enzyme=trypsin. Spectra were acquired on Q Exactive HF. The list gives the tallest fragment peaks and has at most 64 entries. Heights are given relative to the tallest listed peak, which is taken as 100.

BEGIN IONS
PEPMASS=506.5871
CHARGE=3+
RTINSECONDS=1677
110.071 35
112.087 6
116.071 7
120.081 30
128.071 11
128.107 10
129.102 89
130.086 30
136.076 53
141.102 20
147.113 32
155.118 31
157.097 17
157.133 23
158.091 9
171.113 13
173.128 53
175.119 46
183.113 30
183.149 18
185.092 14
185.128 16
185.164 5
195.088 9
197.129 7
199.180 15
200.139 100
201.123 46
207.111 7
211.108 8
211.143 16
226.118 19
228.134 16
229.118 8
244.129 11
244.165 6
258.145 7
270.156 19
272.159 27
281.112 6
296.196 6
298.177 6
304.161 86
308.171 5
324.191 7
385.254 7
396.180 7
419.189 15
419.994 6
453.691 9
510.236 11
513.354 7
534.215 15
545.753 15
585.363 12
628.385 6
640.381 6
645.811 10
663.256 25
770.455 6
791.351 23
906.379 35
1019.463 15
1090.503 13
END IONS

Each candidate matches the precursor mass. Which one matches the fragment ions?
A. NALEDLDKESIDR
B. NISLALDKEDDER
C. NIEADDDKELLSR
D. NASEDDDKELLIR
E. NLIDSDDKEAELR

Answer: B
Looking at matched b and y ions, we get 1 for A, 15 for B, 3 for C, 1 for D and 3 for E.

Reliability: confident, 99%
Fragment annotation:
- y1 +R, 175.12
- y2 +E, 304.16
- y3 +D, 419.19
- y4 +D, 534.22
- y5 +E, 663.26
- y6 +K, 791.35
- y6^2+, 396.18
- y7 +D, 906.38
- y7^2+, 453.69
- y8 +L, 1019.46
- y8^2+, 510.24
- y9 +A, 1090.50
- y9^2+, 545.75
- y11^2+ +SL, 645.81
- b2 +NI, 228.13
- y1-17, 158.09
- b2-17, 211.11
- a2, 200.14
- internal SLA, 272.16
- R-17 immonium, 112.09